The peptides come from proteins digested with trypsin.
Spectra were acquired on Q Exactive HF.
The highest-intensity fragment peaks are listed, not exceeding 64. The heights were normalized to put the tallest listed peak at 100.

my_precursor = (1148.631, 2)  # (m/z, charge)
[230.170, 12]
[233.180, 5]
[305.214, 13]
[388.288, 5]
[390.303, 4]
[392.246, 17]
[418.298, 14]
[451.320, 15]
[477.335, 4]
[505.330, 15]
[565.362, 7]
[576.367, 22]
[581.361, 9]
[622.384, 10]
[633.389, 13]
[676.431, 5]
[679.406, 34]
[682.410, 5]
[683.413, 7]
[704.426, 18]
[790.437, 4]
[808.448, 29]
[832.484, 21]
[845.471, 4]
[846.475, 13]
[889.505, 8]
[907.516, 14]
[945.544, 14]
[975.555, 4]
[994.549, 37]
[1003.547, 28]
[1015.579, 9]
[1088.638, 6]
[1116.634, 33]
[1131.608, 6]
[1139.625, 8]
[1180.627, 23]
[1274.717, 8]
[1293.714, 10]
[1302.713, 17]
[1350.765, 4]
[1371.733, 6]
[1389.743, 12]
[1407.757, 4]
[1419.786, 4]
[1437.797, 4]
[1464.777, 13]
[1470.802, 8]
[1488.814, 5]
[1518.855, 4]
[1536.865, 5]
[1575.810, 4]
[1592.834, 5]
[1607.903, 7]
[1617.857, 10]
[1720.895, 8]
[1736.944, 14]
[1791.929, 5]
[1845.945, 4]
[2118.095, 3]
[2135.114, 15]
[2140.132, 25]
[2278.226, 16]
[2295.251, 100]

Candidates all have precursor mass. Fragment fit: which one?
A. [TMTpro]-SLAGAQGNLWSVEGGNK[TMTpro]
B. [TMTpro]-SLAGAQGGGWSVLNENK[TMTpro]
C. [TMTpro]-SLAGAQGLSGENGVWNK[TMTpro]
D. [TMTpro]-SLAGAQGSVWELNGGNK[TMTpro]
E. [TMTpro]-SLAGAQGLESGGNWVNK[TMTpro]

A, that is, [TMTpro]-SLAGAQGNLWSVEGGNK[TMTpro]. Totals of matched b and y ions: 28 for A, 19 for B, 17 for C, 18 for D and 15 for E.

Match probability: 99%
Annotated peaks: 451.320 (y1) | 565.362 (y2) | 622.384 (y3) | 679.406 (y4) | 808.448 (y5) | 907.516 (y6) | 994.549 (y7) | 1180.627 (y8) | 1293.714 (y9) | 1407.757 (y10) | 1464.777 (y11) | 1592.834 (y12) | 1720.895 (y14) | 1791.929 (y15) | 392.246 (b1) | 505.330 (b2) | 576.367 (b3) | 633.389 (b4) | 704.426 (b5) | 832.484 (b6) | 889.505 (b7) | 1003.547 (b8) | 1116.634 (b9) | 1302.713 (b10) | 1389.743 (b11) | 1488.814 (b12) | 1617.857 (b13) | 1845.945 (b16) | 790.437 (y5-H2O) | 1575.810 (y12-NH3) | 1371.733 (b11-H2O) | 1470.802 (b12-H2O) | 477.335 (a2) | 676.431 (a5) | 975.555 (a8) | 1088.638 (a9) | 1274.717 (a10) | 1139.625 (prec-H2O 2+) | 305.214 (whole tag)